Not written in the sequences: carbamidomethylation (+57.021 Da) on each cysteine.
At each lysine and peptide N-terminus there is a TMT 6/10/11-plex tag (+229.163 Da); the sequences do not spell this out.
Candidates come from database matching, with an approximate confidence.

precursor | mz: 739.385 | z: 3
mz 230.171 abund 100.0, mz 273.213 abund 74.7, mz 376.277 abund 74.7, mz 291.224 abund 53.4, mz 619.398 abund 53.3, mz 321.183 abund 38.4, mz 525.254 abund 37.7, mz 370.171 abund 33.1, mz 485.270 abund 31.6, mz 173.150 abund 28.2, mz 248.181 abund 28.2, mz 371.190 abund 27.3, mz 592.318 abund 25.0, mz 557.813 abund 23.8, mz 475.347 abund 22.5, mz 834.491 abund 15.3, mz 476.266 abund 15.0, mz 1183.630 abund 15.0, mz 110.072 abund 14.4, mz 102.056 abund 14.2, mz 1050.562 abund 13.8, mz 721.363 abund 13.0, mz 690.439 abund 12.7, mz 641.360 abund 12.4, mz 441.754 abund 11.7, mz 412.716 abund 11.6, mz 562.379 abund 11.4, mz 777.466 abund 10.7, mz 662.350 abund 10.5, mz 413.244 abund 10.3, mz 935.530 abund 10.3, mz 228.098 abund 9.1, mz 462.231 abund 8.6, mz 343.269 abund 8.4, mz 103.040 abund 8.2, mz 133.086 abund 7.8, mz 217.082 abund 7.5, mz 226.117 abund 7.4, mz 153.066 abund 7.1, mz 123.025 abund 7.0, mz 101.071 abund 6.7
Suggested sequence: RAS[+79.9663]DLAGSVDTGSAGSVK
Confidence: 99%
Other candidates: -
Calculated monoisotopic mass: 2215.1251 Da | Share of listed intensity explained: 60% | Bond coverage: 11 of 17 | Source protein: Caskin-1 (Caskin1, Q6P9K8) | Taxon: Mus musculus | Precursor neutral mass: 2215.133 Da | Stretches of unproven order: R1-D4, L5-A6, G7-V9
Fragment matches: [(217.082, "int DT"), (230.171, "tag ion"), (321.183, "b4-H3PO4^2+"), (370.171, "b4^2+"), (376.277, "y1"), (413.244, "b6-H3PO4^2+"), (441.754, "b7-H3PO4^2+"), (462.231, "b6^2+"), (475.347, "y2"), (485.270, "b8-H3PO4^2+"), (525.254, "b8-H2O^2+"), (562.379, "y3"), (592.318, "b10-H3PO4^2+"), (619.398, "y4"), (641.360, "b4-H3PO4"), (690.439, "y5"), (777.466, "y6"), (834.491, "y7"), (935.530, "y8"), (1050.562, "y9"), (1183.630, "b10-H3PO4")]

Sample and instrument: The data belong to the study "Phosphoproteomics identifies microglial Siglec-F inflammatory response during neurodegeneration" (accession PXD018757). Source organism: Mus musculus. Conditions of this sample: method: TMT labelled, phosphopeptide enrichment, LC-MS/MS. Proteins were subjected to digestion with trypsin. Fragmentation by HCD.